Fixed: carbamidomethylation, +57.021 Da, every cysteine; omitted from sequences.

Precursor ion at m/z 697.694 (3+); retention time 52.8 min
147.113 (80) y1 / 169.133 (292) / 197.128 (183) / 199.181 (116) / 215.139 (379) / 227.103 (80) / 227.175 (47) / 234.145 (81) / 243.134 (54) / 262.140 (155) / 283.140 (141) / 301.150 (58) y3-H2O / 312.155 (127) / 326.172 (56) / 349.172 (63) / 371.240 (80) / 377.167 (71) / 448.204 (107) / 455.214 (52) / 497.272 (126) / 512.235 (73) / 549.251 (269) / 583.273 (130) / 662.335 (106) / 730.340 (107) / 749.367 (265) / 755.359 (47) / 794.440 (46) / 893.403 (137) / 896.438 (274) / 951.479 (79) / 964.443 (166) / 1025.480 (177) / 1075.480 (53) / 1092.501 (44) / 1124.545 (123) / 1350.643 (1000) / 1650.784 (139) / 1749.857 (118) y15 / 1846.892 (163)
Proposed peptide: VIEKNEDLLFQQISDDGK (possible); alternatively DLIAEYTAALKAAPQASDDK (unlikely)
Another sequence also explains some of the peaks.
Measured neutral mass: 2090.060 Da
Probable co-eluting peptide: IIGEATDNNAQAYFAYDSK/3 at m/z 697.66, with b2 227.18, y2 234.15, y3 349.17, y4 512.24, y5 583.27, y6 730.34, y7 893.40, y8 964.44, y9 1092.50

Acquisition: Conditions of this sample: organism: Treponema phagedenis; material: cell pellet. The digestion used trypsin. The spectra were recorded on Q Exactive.